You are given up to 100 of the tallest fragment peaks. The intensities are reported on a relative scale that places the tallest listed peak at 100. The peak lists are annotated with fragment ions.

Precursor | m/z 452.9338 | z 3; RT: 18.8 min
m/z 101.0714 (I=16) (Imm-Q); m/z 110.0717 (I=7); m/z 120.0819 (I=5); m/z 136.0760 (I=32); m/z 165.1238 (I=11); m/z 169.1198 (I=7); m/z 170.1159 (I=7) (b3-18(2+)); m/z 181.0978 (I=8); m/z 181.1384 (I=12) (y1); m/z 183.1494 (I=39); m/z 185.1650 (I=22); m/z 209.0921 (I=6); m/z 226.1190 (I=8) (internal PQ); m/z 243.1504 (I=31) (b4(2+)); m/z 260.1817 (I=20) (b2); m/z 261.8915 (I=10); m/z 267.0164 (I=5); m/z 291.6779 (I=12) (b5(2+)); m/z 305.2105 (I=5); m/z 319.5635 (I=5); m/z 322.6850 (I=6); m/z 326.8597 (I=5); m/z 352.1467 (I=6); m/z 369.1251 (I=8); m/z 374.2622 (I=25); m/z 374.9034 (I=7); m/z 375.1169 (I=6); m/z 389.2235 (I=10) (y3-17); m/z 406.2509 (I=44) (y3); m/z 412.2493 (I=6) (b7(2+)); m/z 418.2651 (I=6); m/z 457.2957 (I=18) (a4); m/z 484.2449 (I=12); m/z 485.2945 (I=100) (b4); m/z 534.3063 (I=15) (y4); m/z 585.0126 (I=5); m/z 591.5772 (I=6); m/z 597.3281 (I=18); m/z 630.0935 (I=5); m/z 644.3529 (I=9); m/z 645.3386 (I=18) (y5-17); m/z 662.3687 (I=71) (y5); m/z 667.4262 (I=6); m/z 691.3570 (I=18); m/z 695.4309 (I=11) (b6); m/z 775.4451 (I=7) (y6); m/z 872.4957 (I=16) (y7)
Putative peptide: R[Label:13C(6)]PPQPIQQPQR[Label:13C(6)] - firm, 99%
Mods: a heavy SILAC label on R1 and a heavy SILAC label on R11; Chemical formula: C46[13C]12H97N21O16; Calculated mass: 1355.7825 Da; Intensity explained: 57%; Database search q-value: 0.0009; Measured neutral mass: 1355.780 Da

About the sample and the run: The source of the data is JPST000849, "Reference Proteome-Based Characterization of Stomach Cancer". Organism(s): Homo sapiens. Experimental condition: strain: SNU-1; material: cells; health: stomach cancer; fraction: fraction 7. The digesting enzyme was trypsin. Fragmentation: HCD; instrument: Q Exactive.